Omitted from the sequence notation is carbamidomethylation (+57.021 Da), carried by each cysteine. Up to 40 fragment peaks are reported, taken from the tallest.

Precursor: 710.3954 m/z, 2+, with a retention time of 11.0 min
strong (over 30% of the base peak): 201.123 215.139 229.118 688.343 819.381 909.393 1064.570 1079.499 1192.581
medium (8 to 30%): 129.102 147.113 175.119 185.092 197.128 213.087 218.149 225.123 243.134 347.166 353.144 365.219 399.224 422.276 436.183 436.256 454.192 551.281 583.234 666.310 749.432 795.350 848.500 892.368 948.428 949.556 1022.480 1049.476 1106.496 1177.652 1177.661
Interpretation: ELLDTVNNVFKK, probability 0.99
Chemical formula: C64H106N16O20; Error: -0.5 ppm; Share of listed intensity explained: 22%; Bonds covered: 7 of 11; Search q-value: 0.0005
Marked peaks:
147.113: y1
422.276: y3
749.432: y6
848.500: y7
949.556: y8
1064.570: y9
1177.661: y10
243.134: b2
129.102: y1-H2O
225.123: b2-H2O
215.139: a2

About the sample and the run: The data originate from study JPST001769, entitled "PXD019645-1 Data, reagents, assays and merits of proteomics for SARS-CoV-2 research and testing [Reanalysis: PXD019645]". Protease: trypsin. Spectra were acquired on Orbitrap Fusion Lumos.